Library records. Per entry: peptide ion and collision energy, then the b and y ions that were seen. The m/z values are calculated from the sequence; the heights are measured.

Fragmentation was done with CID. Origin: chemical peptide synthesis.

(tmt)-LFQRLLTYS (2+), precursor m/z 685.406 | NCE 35
269.113;50 (y2)
343.254;180 (b1)
370.161;20 (y3)
376.719;20 (y6(2+))
387.745;180 (b4(2+))
440.748;10 (y7(2+))
444.287;180 (b5(2+))
483.245;20 (y4)
490.323;180 (b2)
500.829;280 (b6(2+))
514.282;20 (y8(2+))
551.353;420 (b7(2+))
618.381;150 (b3)
632.884;999 (b8(2+))
752.430;80 (y6)
774.482;50 (b4)
880.489;100 (y7)
887.566;50 (b5)
1000.651;130 (b6)
1027.557;360 (y8)
1101.698;90 (b7)

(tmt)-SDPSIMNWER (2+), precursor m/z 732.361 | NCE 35
317.202;60 (b1)
432.229;689 (b2)
490.241;20 (y3)
604.284;30 (y4)
616.314;30 (b4)
848.408;20 (y6)
860.439;50 (b6)
935.440;10 (y7)
974.481;80 (b7)
1032.493;999 (y8)
1147.520;30 (y9)
1160.561;20 (b8)
1289.603;60 (b9)

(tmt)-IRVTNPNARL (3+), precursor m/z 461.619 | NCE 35
250.181;166 (b2(2+))
285.672;333 (y5(2+))
359.240;166 (y3)
393.217;333 (y7(2+))
407.261;833 (b5(2+))
442.751;333 (y8(2+))
512.809;500 (b7(2+))
548.327;666 (b8(2+))
570.336;999 (y5)

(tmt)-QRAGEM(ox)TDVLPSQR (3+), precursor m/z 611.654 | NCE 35
175.119;28 (y1)
244.135;56 (y4(2+))
257.669;42 (b2(2+))
293.187;14 (b3(2+))
300.677;14 (y5(2+))
303.178;28 (y2)
321.698;28 (b4(2+))
358.229;28 (b1)
386.219;352 (b5(2+))
390.210;28 (y3)
459.737;70 (b6(2+))
487.262;802 (y4)
510.261;28 (b7(2+))
514.330;14 (b2)
531.766;42 (y9(2+))
567.774;816 (b8(2+))
585.367;324 (b3)
596.287;56 (y10(2+))
600.346;450 (y5)
617.308;225 (b9(2+))
642.388;535 (b4)
660.317;70 (y12(2+))
673.850;450 (b10(2+))
699.415;999 (y6)
722.377;28 (b11(2+))
738.367;14 (y13(2+))
765.893;98 (b12(2+))
771.431;28 (b5)
814.442;211 (y7)
829.922;239 (b13(2+))
915.489;127 (y8)
1062.525;56 (y9)
1346.694;28 (b10)

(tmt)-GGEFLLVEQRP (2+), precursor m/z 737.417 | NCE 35
287.192;20 (b1)
344.213;20 (b2)
400.230;260 (y3)
473.256;160 (b3)
529.273;50 (y4)
565.814;30 (y9(2+))
594.325;20 (y10(2+))
620.324;250 (b4)
628.341;80 (y5)
679.885;999 (b10(2+))
846.492;330 (b6)
854.509;60 (y7)
945.561;270 (b7)
1001.578;130 (y8)
1074.603;420 (b8)
1130.620;40 (y9)
1187.642;30 (y10)
1202.662;50 (b9)